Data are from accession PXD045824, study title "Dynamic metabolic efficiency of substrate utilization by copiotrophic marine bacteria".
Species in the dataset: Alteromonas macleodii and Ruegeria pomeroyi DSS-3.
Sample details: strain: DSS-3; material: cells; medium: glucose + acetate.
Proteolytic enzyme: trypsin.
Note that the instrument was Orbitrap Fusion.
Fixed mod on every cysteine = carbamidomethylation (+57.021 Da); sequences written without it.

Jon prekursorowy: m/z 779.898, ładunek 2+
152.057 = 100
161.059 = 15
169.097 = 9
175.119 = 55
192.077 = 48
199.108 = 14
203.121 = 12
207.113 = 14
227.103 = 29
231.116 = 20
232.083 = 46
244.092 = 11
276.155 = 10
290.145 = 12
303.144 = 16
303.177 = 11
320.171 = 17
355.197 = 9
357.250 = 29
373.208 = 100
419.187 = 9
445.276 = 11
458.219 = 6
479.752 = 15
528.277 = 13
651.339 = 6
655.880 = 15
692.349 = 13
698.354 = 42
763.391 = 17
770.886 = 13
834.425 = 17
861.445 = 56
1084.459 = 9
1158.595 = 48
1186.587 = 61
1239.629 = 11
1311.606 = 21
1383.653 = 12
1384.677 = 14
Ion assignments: {"276.155": "y2+", "303.144": "b2-NH3+", "320.171": "b2+", "355.197": "y3-H2O+", "373.208": "y3+", "479.752": "b8++", "528.277": "b9++", "698.354": "y6+", "770.886": "prec-H2O++", "861.445": "b7+", "1158.595": "a10+", "1186.587": "b10+", "1239.629": "y11+"}
What it could be:
* YRPLTTEPPMPEK | 99%
Theoretical neutral mass: 1557.7861 Da
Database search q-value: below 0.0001
Source protein: Glycosyltransferase 61 catalytic domain-containing protein (SPO3864, Q5LLQ7)
Position in protein: 65-77
Organism: Ruegeria pomeroyi